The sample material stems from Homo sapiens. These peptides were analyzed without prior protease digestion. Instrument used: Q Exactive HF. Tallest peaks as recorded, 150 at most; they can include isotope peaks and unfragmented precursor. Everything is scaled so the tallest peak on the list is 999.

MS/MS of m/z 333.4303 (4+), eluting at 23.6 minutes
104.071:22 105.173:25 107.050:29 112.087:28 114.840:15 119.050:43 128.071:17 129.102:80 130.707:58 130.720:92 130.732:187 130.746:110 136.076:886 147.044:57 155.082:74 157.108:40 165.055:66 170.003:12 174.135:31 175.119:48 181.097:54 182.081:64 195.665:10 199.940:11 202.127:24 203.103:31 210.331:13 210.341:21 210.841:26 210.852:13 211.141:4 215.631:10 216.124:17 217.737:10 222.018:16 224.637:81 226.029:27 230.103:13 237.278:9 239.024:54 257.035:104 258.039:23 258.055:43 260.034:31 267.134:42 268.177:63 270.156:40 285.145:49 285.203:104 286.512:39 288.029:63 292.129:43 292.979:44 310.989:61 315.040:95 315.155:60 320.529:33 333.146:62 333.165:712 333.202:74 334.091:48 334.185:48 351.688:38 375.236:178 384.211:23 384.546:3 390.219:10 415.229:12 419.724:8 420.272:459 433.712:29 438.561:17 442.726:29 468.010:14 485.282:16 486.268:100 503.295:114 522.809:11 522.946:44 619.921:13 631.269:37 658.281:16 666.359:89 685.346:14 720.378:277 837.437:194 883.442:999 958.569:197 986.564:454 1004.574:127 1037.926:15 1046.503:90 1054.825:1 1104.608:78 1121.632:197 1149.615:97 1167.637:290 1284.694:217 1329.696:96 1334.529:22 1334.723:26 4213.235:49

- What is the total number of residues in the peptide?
  The peptide is 9 residues long.

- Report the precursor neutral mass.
  1329.692 Da, which is the difference m/z − 1.00728 multiplied by 4.

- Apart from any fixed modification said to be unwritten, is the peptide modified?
  No, nothing to report.

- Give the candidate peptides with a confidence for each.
  RKYPRREYY
Confidence in the match: 99%

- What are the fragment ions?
  112.09  immonium R-NH3
136.08  immonium Y
182.08  y_1
215.63  b_3-H2O^2
216.12  b_3-NH3^2
224.64  b_3^2
268.18  b_2-NH3
285.20  b_2
286.51  b_6^3
420.27  a_3
433.71  y_6-NH3^2
883.44  y_6
958.57  a_7
986.56  b_7
1046.50  y_7

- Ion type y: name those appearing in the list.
  y1, y6 and y7.

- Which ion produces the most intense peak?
  m/z 883.442 = y_6; the last 6 residues (PRREYY), charge 1+.